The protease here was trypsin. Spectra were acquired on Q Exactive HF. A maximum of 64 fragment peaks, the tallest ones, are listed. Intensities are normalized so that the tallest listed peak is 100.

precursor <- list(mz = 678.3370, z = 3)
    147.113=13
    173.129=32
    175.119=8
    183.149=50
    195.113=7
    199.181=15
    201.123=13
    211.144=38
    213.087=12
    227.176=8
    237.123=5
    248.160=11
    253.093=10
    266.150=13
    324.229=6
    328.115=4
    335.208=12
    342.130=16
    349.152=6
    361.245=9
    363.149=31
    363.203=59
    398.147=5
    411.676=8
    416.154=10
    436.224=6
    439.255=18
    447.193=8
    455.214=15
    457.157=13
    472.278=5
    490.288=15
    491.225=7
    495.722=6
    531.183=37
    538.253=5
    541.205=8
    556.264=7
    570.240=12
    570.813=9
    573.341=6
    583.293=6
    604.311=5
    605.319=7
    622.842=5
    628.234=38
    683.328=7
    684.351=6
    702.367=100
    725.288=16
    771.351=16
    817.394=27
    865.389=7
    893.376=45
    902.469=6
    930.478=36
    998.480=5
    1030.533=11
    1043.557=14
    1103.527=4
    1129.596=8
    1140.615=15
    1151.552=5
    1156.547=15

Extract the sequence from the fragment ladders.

A neutral mass of 2031.989 Da follows from the precursor at m/z 678.3370 with charge 3+.

y ions, from the C-terminus, starting at water plus a proton (19.018):
y1 147.113: +128.095 = K
y2 248.160: +101.047 = T
y3 361.245: +113.085 = L/I
y4 490.288: +129.043 = E
y5 605.319: +115.031 = D
y6 702.367: +97.048 = P
y7 817.394: +115.027 = D
y8 930.478: +113.084 = L/I
y9 1043.557: +113.079 = L/I
y10 1140.615: +97.058 = P
From the final y ion to the whole peptide (MH+): 892.38 = a gap (residues unknown)

In the b series, reading runs from the N-terminus and begins at a proton (1.007):
b ion 416.154: +415.147 = a gap (residues unknown)
b ion 531.183: +115.029 = D
b ion 628.234: +97.051 = P
b ion 725.288: +97.054 = P
b ion 893.376: +168.088 = possibly A + P (order not shown)
b ion 1103.527: +210.151 = possibly L/I + P (order not shown)

Sequence with mass gaps: {415.147}DPP{168.088}PLLDPDELTK. Read L as L or I.

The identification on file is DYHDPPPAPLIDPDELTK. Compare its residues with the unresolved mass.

DYH weighs 415.149, for the gap of 415.147.
PA weighs 168.090, for the gap of 168.088.
Calculated mass 2031.979 Da; observed 2031.989 Da.

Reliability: high
Annotated peaks:
702.367,y6
363.203,int. PPPA
183.149,int. PL-CO
893.376,b8
211.144,int. PL
628.234,b5
531.183,b4
930.478,y8
363.149,b6 2+
817.394,y7
439.255,int. PLID
725.288,b6
342.130,int. PDE
199.181,int. LI-CO
455.214,int. PDEL
1140.615,y10
490.288,y4
1043.557,y9
457.157,int. DPDE
266.150,int. PPA
147.113,y1
213.087,int. DP
248.160,y2
253.093,int. HD
416.154,b3
570.813,y10 2+
361.245,y3
227.176,int. LI
411.676,b7 2+
447.193,b8 2+
195.113,int. PP
605.319,y5
556.264,int. PDELT
865.389,a8
684.351,y6-H2O
495.722,b9 2+
324.229,int. PLI
573.341,int. PPPAPL
472.278,y4-H2O
398.147,b3-H2O
328.115,int. DPD
1103.527,b10